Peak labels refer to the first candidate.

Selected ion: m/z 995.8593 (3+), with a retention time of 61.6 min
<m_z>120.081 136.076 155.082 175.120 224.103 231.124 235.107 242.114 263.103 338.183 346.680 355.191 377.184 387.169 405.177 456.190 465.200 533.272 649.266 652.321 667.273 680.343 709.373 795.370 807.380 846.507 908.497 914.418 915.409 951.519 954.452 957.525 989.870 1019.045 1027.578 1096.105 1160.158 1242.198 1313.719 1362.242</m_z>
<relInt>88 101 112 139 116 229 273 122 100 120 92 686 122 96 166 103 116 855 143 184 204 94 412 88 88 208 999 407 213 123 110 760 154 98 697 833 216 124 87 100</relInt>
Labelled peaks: 175.120 y1 | 338.183 y2 | 709.373 y5 | 355.191 y5²⁺ | 1027.578 y16²⁺ | 1096.105 y17²⁺ | 1160.158 y18²⁺ | 1313.719 y21²⁺ | 1362.242 y22²⁺ | 908.497 y22³⁺ | 957.525 y23³⁺ | 263.103 b2 | 667.273 b6 | 795.370 b7 | 951.519 b16²⁺ | 346.680 y5-NH3²⁺ | 807.380 y6-NH3 | 954.452 y7-NH3 | 649.266 b6-H2O | 914.418 b8-H2O | 915.409 b8-NH3 | 235.107 a2 | 989.870 precursor-H2O³⁺ | 155.082 internal-PG | 224.103 internal-PGS-H2O | 242.114 internal-PGS | 405.177 internal-PGSY | 533.272 internal-PGSYK | 120.081 imm F | 136.076 imm Y
Leading candidate: DFPGSYKHPKYLELILLFDQSRYR [0.90]
Elemental formula: C141H209N35O37
Precursor mass error: +0.4 ppm
Protein: Disintegrin and metalloproteinase domain-containing protein 30 (ADAM30, Q9UKF2)
Order not fixed by the main ion series: G4-Y6, P9-L16, L17-D19, Q20-R22

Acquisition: The sample is from Homo sapiens. Cleavage enzyme: trypsin. Fragmentation | HCD.